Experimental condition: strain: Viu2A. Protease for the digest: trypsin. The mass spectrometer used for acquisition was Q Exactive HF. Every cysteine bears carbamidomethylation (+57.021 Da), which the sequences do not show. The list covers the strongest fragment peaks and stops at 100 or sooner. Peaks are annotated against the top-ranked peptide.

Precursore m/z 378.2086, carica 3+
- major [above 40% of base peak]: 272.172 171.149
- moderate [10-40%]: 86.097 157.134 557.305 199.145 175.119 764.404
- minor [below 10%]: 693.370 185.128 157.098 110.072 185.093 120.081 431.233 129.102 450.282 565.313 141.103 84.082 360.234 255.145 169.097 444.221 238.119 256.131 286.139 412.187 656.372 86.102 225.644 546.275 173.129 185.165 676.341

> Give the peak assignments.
[(84.082, "Imm-K-NH3"), (86.097, "Imm-L/I"), (120.081, "Imm-F"), (157.134, "a2"), (175.119, "y1"), (185.128, "b2"), (225.644, "y3^2"), (238.119, "int SPA-H2O"), (256.131, "int SPA"), (431.233, "y7^2"), (450.282, "y3"), (565.313, "y4"), (676.341, "y5-NH3"), (693.370, "y5"), (764.404, "y6")]

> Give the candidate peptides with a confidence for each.
ALSPAQDFKR
Chance of being right: 0.99

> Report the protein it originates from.
Phosphoribosylamine--glycine ligase (purD, A0AAJ5VC76, Microbacterium maritypicum), residues 199 to 208.

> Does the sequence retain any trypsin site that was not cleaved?
Yes; the enzyme missed 1, after K9.